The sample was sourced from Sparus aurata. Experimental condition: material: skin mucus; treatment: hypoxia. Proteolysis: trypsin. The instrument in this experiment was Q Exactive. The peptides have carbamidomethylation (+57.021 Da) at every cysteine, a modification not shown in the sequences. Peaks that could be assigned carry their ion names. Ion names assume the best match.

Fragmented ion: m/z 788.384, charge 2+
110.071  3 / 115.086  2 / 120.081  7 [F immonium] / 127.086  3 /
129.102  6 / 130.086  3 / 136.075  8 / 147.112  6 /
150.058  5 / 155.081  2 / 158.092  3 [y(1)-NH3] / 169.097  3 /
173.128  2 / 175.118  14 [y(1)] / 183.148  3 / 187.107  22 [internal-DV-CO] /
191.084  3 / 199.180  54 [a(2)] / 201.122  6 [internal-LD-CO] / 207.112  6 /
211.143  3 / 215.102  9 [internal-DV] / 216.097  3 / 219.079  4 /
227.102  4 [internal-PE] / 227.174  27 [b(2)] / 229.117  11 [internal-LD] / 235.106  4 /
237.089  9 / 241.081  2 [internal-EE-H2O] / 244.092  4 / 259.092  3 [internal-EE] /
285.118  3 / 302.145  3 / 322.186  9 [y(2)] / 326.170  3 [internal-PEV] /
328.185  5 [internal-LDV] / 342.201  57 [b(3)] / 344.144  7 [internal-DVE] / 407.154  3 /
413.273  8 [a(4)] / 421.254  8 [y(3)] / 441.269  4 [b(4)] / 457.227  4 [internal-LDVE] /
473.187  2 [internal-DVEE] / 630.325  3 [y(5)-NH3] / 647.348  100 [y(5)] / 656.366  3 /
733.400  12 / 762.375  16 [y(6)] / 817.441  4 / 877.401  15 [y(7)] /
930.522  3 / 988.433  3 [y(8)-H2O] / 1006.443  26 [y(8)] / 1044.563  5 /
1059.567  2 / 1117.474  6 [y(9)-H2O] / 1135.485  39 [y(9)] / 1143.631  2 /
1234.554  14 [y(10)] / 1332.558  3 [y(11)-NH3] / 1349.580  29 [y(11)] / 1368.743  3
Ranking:
#1 LLDVEEDDPEVFR 0.99
Mods: none
Matched intensity: 81%
Measured neutral mass: 1574.753 Da
Stretches of unproven order: P9-E10